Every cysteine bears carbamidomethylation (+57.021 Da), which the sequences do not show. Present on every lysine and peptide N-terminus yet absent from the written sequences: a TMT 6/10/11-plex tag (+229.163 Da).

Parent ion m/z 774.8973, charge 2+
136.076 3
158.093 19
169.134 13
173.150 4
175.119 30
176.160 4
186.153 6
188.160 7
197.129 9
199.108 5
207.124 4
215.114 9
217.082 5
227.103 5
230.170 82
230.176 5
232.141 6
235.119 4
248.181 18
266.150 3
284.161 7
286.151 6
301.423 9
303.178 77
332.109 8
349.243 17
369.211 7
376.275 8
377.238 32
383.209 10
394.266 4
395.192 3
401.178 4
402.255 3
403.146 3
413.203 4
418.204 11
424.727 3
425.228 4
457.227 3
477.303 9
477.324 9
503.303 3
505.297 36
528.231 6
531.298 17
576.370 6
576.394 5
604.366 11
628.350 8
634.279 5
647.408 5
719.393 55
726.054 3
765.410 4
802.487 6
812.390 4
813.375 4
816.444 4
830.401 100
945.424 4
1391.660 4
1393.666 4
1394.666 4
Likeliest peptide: FQVDPVSEN[+0.9840]AGR - confident
Modified residues: deamidation on N9 | Calculated monoisotopic mass: 1547.7783 Da | Protein match: Solute carrier family 12 member 2 (Slc12a2, P55012) | Species: Mus musculus | Residues the ladder does not order: S7-E8
Annotated peaks: {"y1-NH3": 158.093, "int PV-CO": 169.134, "y1": 175.119, "int PV": 197.129, "y2-NH3": 215.114, "int SE": 217.082, "tag ion": 230.170, "y2": 232.141, "int PVS-H2O": 266.150, "int PVS": 284.161, "y3-NH3": 286.151, "y3": 303.178, "int SEN[+0.9840]": 332.109, "a1": 349.243, "b1": 377.238, "y4-NH3": 401.178, "int SEN[+0.9840]A": 403.146, "int PVSE": 413.203, "y4": 418.204, "a2": 477.303, "b2": 505.297, "int PVSEN[+0.9840]": 528.231, "a3": 576.370, "b3": 604.366, "y6": 634.279, "b4": 719.393, "y8-H2O": 812.390, "y8-NH3": 813.375, "b5": 816.444, "y8": 830.401, "y9": 945.424}

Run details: Sample from Mus musculus. Sample conditions: run type: fraction series; material: hippocampus; time: 12 months of age; extract: RIPA-insoluble fraction (8 M urea, 2% SDS); tmt mix: wild type and N40K transgenic; fraction: 36. Peptides were produced with trypsin as the protease. Spectra were acquired by HCD fragmentation; the instrument was Q Exactive HF.